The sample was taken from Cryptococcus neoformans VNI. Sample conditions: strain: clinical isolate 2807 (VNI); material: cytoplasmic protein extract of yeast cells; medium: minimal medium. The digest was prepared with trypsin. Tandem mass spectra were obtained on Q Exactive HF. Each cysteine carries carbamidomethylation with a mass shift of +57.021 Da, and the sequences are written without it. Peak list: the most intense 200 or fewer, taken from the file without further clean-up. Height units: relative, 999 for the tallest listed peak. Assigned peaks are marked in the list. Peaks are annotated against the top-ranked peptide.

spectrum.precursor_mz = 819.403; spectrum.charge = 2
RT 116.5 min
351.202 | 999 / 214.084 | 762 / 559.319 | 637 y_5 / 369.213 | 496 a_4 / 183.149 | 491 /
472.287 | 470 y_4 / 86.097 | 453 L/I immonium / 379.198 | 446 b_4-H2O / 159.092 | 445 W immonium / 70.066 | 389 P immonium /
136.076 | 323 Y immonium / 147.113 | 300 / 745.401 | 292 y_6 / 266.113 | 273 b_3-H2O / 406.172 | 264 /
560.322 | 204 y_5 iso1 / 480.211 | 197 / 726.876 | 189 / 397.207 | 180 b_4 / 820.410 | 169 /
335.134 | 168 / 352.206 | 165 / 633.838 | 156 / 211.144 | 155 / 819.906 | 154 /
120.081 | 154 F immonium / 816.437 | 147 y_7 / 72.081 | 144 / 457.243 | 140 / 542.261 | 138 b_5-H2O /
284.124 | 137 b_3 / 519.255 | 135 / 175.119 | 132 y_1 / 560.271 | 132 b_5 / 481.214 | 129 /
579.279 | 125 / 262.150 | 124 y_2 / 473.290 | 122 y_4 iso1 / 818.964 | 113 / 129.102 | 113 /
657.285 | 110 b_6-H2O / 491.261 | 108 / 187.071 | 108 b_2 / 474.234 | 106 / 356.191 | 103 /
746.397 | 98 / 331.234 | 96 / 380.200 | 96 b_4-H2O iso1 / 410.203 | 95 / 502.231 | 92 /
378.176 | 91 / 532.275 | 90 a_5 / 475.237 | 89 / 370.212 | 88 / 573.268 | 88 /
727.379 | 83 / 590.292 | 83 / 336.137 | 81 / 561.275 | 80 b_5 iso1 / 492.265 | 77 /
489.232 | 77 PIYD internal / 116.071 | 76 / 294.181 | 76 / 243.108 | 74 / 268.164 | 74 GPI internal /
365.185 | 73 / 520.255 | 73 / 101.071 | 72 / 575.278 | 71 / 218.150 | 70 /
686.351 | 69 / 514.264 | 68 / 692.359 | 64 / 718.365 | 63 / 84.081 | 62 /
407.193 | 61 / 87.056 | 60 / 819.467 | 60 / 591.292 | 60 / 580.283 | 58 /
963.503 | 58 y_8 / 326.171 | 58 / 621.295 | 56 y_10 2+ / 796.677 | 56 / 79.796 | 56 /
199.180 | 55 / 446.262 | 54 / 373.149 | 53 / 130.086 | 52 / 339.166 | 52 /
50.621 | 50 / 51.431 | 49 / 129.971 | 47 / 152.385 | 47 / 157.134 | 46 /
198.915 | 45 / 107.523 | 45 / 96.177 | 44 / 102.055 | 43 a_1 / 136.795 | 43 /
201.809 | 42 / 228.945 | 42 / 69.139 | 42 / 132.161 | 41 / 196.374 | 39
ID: EGPIYDFAWSPISR [0.99]
PTMs: none | Chemical formula: C77H108N18O22 | Backbone bonds with an ion: 11 of 13 | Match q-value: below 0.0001 | Species: Cryptococcus neoformans | Precursor neutral mass: 1636.791 Da
Likely co-fragmented peptide: YGNALAIQLIVDAM(+15.99)K/2 at m/z 818.44, with 147.113 y_1, 335.134 b_3, 365.185 y_3, 406.172 b_4, 480.211 y_4, 519.255 b_5, 579.279 y_5, 590.292 b_6, 692.359 y_6